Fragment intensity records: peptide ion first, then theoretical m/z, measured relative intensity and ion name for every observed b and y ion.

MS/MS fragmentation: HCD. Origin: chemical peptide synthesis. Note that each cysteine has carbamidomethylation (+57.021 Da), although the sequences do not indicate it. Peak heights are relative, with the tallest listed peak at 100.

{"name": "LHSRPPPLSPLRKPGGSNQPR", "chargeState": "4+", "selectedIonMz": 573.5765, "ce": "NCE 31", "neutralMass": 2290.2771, "peakList": [[175.119, 2, "y1"], [251.150, 25, "b2"], [296.172, 4, "b5++"], [344.698, 11, "b6++"], [393.224, 12, "b7++"], [436.249, 11, "y12+++"], [449.767, 9, "b8++"], [465.260, 5, "y13+++"], [493.283, 6, "b9++"], [494.283, 6, "b4"], [535.306, 2, "y15+++"], [567.657, 4, "y16+++"], [600.008, 4, "y17+++"], [652.041, 3, "y18+++"], [653.871, 35, "y12++"], [681.052, 100, "y19+++"], [697.387, 30, "y13++"], [726.738, 19, "y20+++"], [753.929, 9, "y14++"], [802.455, 14, "y15++"], [812.401, 4, "y8"], [898.526, 3, "b8"], [899.508, 6, "y17++"]]}

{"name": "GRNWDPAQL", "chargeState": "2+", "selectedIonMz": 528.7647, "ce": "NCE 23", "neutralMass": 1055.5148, "peakList": [[132.102, 19, "y1"], [260.160, 32, "y2"], [363.670, 24, "b6++"], [399.188, 47, "b7++"], [428.250, 25, "y4"], [463.217, 100, "b8++"], [514.252, 6, "b4"], [543.277, 4, "y5"], [629.279, 88, "b5"], [726.332, 8, "b6"], [797.369, 89, "b7"], [925.427, 29, "b8"]]}

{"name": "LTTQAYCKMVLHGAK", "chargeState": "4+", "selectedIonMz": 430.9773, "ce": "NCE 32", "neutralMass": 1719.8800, "peakList": [[147.113, 59, "y1"], [215.139, 41, "b2"], [218.150, 11, "y2"], [275.171, 85, "y3"], [412.230, 89, "y4"], [522.278, 50, "y9++"], [525.314, 60, "y5"], [603.810, 31, "y10++"], [624.383, 62, "y6"], [639.328, 77, "y11++"], [703.358, 14, "y12++"], [753.881, 11, "y13++"], [755.423, 100, "y7"], [883.518, 39, "y8"], [1043.549, 29, "y9"]]}